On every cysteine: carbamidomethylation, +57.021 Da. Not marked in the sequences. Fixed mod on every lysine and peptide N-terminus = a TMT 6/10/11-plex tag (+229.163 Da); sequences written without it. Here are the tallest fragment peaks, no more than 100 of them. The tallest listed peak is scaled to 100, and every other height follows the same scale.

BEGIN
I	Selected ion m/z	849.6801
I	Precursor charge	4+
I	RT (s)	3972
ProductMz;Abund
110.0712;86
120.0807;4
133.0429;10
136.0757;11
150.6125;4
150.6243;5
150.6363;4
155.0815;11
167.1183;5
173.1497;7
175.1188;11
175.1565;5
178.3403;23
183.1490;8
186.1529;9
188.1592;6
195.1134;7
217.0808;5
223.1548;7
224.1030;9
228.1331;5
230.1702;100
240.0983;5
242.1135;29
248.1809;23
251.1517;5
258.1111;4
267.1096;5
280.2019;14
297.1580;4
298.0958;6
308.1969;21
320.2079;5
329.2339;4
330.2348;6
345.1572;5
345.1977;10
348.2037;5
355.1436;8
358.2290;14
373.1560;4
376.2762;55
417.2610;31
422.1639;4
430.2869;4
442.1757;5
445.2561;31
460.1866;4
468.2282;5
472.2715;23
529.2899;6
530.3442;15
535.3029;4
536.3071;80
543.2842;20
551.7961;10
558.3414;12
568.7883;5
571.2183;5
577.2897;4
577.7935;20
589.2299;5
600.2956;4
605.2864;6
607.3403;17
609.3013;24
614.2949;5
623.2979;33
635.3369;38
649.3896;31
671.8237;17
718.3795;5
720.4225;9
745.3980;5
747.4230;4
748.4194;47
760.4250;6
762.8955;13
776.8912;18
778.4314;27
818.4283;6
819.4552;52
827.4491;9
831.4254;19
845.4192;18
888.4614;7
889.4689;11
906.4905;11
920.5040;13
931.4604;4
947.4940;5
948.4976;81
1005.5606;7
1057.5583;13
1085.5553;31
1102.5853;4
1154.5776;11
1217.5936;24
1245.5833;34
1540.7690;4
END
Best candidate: QNYLAEHCPPLHIPGSMSEVQELCK
Estimated confidence: high, 99%
Alternatives: none close
Elemental formula: C142[13C]8H237N37[15N]2O44S3; Monoisotopic mass: 3394.6878 Da; Precursor mass error: +1.0 ppm; Cleavages seen: 17 of 24; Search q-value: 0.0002; Source protein: Troponin I, fast skeletal muscle (TNNI2, P48788); Position in protein: 42-66; Taxon: Homo sapiens; Measured neutral mass: 3394.691 Da; Residues the ladder does not order: P10-L11, I13-E19
Annotated peaks: 110.0712: immonium H | 133.0429: immonium C(cam) | 136.0757: immonium Y | 155.0815: internal PG | 167.1183: internal PP-CO | 195.1134: internal PP | 217.0808: internal SE | 223.1548: internal LH-CO | 224.1030: internal PGS-H2O | 228.1331: internal VQ | 230.1702: intact tag | 242.1135: internal PGS | 251.1517: internal LH | 267.1096: internal EH | 298.0958: internal HC | 308.1969: internal PPL | 330.2348: a1 | 348.2037: internal PLH | 355.1436: internal CPP | 358.2290: b1 | 373.1560: internal PGSM | 376.2762: y1 | 445.2561: internal PPLH | 460.1866: internal PGSMS | 468.2282: internal CPPL | 472.2715: b2 | 536.3071: y2 | 543.2842: b7++ | 558.3414: internal PPLHI | 589.2299: internal PGSMSE | 607.3403: a3 | 614.2949: b8-H2O++ | 623.2979: b8++ | 635.3369: b3 | 649.3896: y3 | 671.8237: b9++ | 720.4225: a4 | 748.4194: b4 | 760.4250: y4-H2O | 776.8912: b11++ | 778.4314: y4 | 819.4552: b5 | 845.4192: b12++ | 889.4689: y5-NH3 | 906.4905: y5 | 920.5040: a6 | 948.4976: b6 | 1005.5606: y6 | 1057.5583: a7 | 1085.5553: b7 | 1217.5936: a8 | 1245.5833: b8

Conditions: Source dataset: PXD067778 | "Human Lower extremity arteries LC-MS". Sampled organism(s): Homo sapiens. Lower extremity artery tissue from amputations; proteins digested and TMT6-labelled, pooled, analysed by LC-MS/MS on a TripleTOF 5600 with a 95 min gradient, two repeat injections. The sample: material: lower extremity artery. Cleavage enzyme: trypsin. Instrument used: TripleTOF 5600. Fragmentation used: HCD.